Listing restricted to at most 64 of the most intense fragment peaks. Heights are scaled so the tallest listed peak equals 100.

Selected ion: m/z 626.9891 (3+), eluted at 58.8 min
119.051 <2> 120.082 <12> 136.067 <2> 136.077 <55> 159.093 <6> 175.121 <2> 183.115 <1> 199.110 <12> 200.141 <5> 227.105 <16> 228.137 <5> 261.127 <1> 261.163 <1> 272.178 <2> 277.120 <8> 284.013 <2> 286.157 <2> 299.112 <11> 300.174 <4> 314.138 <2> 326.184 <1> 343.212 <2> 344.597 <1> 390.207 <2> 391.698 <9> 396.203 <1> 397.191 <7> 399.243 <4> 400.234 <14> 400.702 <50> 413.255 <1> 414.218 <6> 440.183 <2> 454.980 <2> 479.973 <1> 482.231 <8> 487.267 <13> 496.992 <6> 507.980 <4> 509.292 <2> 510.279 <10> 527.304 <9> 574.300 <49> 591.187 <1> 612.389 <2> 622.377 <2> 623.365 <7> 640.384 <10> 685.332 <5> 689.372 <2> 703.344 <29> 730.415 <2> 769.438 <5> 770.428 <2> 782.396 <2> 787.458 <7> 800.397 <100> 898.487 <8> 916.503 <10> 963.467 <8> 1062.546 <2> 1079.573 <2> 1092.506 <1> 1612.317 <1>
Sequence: QVWLLFEYPESSGPAR
Confidence: very high
Formula: C88H127N21O25 | Explained intensity: 92% | Neutral mass: 1877.945 Da | Residues the ladder does not order: Q1-V2, P14-A15
Interpreted peaks: 175.121 y1 +R, 343.212 y3 +PA, 400.234 y4 +G, 487.267 y5 +S, 574.300 y6 +S, 703.344 y7 +E, 800.397 y8 +P, 400.702 y8++, 963.467 y9 +Y, 482.231 y9++, 1092.506 y10 +E, 228.137 b2 +QV, 414.218 b3 +W, 527.304 b4 +L, 640.384 b5 +L, 787.458 b6 +F, 916.503 b7 +E, 1079.573 b8 +Y, 326.184 y3-NH3, 685.332 y7-H2O, 391.698 y8-H2O++, 396.203 b3-H2O, 397.191 b3-NH3, 509.292 b4-H2O, 510.279 b4-NH3, 622.377 b5-H2O, 623.365 b5-NH3, 770.428 b6-NH3, 898.487 b7-H2O, 1062.546 b8-NH3, 200.141 a2, 612.389 a5, 199.110 PE-CO internal, 227.105 PE internal, 261.127 YP internal, 261.163 LF internal, 272.178 WL-CO internal, 277.120 FE internal, 286.157 VW internal, 300.174 WL internal, 314.138 PES internal, 390.207 LFE internal, 399.243 VWL internal, 413.255 WLL internal, 440.183 FEY internal, 120.082 immonium F, 136.077 immonium Y, 159.093 immonium W

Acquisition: The material is from Homo sapiens. The enzyme used for digestion was trypsin. The spectra were recorded with HCD fragmentation.